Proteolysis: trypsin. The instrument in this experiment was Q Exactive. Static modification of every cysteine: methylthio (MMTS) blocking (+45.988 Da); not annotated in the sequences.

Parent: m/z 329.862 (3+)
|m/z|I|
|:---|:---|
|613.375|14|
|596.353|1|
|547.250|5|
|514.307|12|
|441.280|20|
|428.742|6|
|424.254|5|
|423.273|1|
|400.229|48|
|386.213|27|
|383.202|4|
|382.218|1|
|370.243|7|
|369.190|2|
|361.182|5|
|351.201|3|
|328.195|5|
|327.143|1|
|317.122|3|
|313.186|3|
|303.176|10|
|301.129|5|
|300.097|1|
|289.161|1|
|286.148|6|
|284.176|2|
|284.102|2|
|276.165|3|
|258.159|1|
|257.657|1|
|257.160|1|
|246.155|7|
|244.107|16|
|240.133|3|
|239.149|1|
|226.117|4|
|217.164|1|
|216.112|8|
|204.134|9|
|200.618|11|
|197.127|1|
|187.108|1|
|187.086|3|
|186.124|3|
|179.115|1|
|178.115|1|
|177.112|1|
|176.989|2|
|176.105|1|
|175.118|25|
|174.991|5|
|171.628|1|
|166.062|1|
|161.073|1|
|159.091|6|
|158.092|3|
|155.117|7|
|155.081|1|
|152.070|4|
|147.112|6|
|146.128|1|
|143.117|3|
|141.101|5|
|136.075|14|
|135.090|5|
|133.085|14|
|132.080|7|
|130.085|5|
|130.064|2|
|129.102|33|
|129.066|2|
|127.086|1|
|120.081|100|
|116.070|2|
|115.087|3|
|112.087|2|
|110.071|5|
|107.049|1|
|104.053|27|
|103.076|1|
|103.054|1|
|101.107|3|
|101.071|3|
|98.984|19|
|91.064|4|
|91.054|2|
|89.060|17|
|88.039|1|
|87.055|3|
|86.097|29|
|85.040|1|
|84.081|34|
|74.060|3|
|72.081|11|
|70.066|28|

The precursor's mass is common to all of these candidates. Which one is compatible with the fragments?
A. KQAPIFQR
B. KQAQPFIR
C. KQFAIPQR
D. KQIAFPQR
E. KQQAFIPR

D.

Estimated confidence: secure
Marked peaks: {"70.066": "Imm-P", "84.081": "Imm-K-NH3", "86.097": "Imm-L/I", "101.071": "Imm-Q", "101.107": "a1", "112.087": "Imm-R-NH3", "120.081": "b2-H2O 2+", "158.092": "y1-NH3", "175.118": "y1", "177.112": "b3-NH3 2+", "200.618": "y3 2+", "226.117": "int PQ", "239.149": "b2-H2O", "240.133": "b2-NH3", "257.160": "b2", "286.148": "y2-NH3", "303.176": "y2", "313.186": "int QIA", "370.243": "b3", "382.218": "y3-H2O", "383.202": "y3-NH3", "400.229": "y3", "423.273": "b4-H2O", "424.254": "b4-NH3", "441.280": "b4"}